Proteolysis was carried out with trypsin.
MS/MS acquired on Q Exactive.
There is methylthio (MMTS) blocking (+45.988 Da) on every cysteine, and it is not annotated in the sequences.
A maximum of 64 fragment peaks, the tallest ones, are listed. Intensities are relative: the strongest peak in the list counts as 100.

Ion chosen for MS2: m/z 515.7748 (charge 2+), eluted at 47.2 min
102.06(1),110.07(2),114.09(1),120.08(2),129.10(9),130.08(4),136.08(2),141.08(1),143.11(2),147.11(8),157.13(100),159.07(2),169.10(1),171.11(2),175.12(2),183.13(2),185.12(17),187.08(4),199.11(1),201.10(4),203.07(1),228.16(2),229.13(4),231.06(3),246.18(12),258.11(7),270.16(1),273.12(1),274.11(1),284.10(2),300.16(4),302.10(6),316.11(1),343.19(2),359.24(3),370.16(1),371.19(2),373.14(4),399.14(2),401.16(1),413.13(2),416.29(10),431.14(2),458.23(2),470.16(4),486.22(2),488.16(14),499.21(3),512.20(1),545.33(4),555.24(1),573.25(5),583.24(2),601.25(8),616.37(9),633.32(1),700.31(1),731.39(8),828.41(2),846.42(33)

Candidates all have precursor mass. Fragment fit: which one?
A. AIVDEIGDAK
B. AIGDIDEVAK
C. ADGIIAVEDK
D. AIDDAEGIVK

D = AIDDAEGIVK.

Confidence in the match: 99%
Fragment assignments: Imm-E 102.06, y1-H2O 129.10, y1 147.11, a2 157.13, int. GI 171.11, int. DD-CO 203.07, int. DD 231.06, y2 246.18, int. AEG 258.11, b3 300.16, int. DDA 302.10, int. DAE 316.11, int. AEGI 371.19, int. DAEG 373.14, y4 416.29, int. DDAE 431.14, a5 458.23, b5 486.22, y5 545.33, y6 616.37, y7 731.39, y8-H2O 828.41, y8 846.42